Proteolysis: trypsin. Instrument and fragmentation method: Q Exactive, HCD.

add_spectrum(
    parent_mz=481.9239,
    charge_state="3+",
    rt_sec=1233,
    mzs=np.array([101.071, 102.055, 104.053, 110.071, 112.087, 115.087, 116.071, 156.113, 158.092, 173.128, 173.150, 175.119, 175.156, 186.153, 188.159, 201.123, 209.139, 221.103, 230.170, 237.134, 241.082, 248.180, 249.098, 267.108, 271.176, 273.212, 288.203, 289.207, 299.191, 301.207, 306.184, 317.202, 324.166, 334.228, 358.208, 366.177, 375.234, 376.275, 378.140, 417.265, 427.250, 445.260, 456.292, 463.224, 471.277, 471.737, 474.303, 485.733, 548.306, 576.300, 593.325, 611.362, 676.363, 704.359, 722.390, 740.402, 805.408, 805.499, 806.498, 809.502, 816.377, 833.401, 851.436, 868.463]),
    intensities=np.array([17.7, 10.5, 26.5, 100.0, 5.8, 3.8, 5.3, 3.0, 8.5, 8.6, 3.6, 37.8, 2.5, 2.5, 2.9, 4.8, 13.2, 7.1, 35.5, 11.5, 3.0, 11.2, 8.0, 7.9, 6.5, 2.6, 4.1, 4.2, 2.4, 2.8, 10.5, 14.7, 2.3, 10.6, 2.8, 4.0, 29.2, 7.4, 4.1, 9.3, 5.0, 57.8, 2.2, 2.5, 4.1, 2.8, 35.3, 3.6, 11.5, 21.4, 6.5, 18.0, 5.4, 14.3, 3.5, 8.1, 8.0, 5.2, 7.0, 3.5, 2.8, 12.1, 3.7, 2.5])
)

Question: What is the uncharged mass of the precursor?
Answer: 1442.750 Da, obtained as 3 × (m/z − 1.00728).

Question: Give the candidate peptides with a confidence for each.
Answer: (tmt)-SQMQEHVSLR
P(correct): 99%

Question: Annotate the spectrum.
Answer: 175.119 y1+, 288.203 y2+, 375.234 y3+, 474.303 y4+, 611.362 y5+, 306.184 y5++, 740.402 y6+, 868.463 y7+, 317.202 b1+, 445.260 b2+, 576.300 b3+, 704.359 b4+, 833.401 b5+, 485.733 b6++, 158.092 y1-NH3+, 271.176 y2-NH3+, 358.208 y3-NH3+, 456.292 y4-H2O+, 722.390 y6-H2O+, 851.436 y7-NH3+, 427.250 b2-H2O+, 816.377 b5-NH3+, 289.207 a1+, 417.265 a2+, 548.306 a3+, 676.363 a4+, 805.408 a5+, 173.128 internal SL-CO, 201.123 internal SL, 209.139 internal HV-CO, 237.134 internal HV, 249.098 internal EH-H2O, 267.108 internal EH, 324.166 internal HVS, 366.177 internal EHV, 101.071 immonium Q, 102.055 immonium E, 104.053 immonium M, 110.071 immonium H, 112.087 immonium R-NH3, 230.170 intact tag

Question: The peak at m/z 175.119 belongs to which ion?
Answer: m/z 175.119 is assigned as y1+, that is, the last residue (R), charge 1+.

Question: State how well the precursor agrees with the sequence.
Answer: The calculated m/z is 481.9240, so the error is -0.3 ppm.